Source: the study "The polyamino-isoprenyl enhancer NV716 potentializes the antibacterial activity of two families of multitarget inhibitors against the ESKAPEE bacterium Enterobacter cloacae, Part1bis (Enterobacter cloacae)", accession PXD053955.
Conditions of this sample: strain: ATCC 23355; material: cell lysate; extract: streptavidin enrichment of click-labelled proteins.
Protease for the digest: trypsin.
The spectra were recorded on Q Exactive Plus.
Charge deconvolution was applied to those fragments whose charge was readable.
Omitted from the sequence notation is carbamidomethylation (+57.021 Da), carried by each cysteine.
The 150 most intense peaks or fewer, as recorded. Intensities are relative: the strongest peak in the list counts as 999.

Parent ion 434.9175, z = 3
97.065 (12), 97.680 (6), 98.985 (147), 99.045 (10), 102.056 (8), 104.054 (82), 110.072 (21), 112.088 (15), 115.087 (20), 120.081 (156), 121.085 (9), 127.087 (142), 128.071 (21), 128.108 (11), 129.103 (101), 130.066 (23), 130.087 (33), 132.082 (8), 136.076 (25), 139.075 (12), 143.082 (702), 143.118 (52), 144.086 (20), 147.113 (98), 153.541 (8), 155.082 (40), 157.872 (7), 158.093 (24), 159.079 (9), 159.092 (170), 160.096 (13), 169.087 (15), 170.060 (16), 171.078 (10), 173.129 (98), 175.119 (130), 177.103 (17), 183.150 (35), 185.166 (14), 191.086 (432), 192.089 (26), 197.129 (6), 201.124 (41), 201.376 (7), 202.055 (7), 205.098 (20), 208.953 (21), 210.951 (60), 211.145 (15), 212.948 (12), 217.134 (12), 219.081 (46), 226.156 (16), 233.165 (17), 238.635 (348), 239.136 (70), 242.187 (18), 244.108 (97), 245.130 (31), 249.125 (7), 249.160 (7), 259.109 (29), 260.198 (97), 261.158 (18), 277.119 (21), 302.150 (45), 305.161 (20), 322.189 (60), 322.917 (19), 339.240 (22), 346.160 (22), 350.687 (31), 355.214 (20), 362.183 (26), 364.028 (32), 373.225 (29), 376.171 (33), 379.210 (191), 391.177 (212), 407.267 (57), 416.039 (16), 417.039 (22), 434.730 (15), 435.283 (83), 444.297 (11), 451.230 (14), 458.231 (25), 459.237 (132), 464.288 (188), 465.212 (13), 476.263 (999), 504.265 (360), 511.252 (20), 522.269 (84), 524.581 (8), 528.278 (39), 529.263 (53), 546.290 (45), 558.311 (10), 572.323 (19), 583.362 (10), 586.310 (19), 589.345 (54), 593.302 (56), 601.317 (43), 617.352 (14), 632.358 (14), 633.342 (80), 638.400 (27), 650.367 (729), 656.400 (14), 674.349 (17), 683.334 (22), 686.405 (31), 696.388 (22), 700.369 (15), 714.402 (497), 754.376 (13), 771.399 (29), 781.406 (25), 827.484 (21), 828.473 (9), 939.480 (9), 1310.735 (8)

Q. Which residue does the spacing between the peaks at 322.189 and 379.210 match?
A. The difference is 57.021, which corresponds to glycine (G), residue mass 57.021.

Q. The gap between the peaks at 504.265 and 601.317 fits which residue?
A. The residue matching the gap of 97.052 is proline (P), residue mass 97.053.

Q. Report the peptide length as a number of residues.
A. 11 residues.

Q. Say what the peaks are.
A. immonium M = 104.054, immonium R-NH3 = 112.088, immonium F = 120.081, immonium F+i = 121.085, y1-NH3 = 158.093, y1 = 175.119, b2 = 226.156, y4²⁺ = 238.635, y4²⁺+i = 239.136, int(PGF) = 302.150, y2-NH3 = 305.161, y2 = 322.189, b3-H2O = 355.214, y3-NH3 = 362.183, b3 = 373.225, int(PFM) = 376.171, y3 = 379.210, y4-NH3 = 459.237, y4 = 476.263, b4 = 504.265, y5-NH3 = 572.323, int(PFMPL) = 586.310, y5 = 589.345, b5 = 601.317, a6 = 686.405, b6-H2O = 696.388, b6 = 714.402, b7 = 827.484

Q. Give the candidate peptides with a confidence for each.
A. KPFMPLLPGFR (99%)

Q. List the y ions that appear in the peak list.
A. y1, y2, y3, y4 and y5.